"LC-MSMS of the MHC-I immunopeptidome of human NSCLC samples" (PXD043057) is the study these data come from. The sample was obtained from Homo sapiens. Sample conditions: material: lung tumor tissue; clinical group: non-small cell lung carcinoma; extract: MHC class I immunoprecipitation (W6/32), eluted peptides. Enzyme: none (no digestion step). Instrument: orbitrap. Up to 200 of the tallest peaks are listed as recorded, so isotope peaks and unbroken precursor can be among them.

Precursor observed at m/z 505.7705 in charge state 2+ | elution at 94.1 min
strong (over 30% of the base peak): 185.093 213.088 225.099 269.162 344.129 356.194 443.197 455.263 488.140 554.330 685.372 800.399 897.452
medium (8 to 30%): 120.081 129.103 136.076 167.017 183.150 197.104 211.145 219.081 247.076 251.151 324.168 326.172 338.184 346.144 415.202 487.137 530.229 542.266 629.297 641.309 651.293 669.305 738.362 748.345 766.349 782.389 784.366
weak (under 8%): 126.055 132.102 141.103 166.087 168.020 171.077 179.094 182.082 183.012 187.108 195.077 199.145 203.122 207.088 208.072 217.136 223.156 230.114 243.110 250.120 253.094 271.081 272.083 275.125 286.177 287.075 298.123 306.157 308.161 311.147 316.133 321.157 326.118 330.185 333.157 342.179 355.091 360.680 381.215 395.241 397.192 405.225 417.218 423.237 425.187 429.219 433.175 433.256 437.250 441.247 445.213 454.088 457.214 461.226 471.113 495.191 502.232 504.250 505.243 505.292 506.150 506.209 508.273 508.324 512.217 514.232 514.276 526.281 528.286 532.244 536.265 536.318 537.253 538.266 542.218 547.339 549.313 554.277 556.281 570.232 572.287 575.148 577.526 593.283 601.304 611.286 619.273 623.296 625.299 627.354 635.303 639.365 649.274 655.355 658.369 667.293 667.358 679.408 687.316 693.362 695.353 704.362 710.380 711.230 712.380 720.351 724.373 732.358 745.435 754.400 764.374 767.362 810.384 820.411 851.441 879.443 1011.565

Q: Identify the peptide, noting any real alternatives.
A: LPDMVVSHL 99%

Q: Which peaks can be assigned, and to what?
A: 132.102 is y1 | 183.150 is a2 | 211.145 is b2 | 251.151 is y2-H2O | 269.162 is y2 | 286.177 is int VVS | 306.157 is int VSH-H2O | 308.161 is b3-H2O | 324.168 is int VSH | 326.172 is b3 | 330.185 is int MVV | 338.184 is y3-H2O | 344.129 is int PDM | 346.144 is int DMV | 356.194 is y3 | 417.218 is int MVVS | 423.237 is int VVSH | 429.219 is a4 | 437.250 is y4-H2O | 443.197 is int PDMV | 445.213 is int DMVV | 455.263 is y4 | 457.214 is b4 | 528.286 is a5 | 536.318 is y5-H2O | 538.266 is b5-H2O | 542.266 is int PDMVV | 554.330 is y5 | 556.281 is b5 | 627.354 is a6 | 629.297 is int PDMVVS | 655.355 is b6 | 667.358 is y6-H2O | 685.372 is y6 | 724.373 is b7-H2O | 782.389 is y7-H2O | 800.399 is y7 | 851.441 is a8 | 879.443 is b8 | 897.452 is y8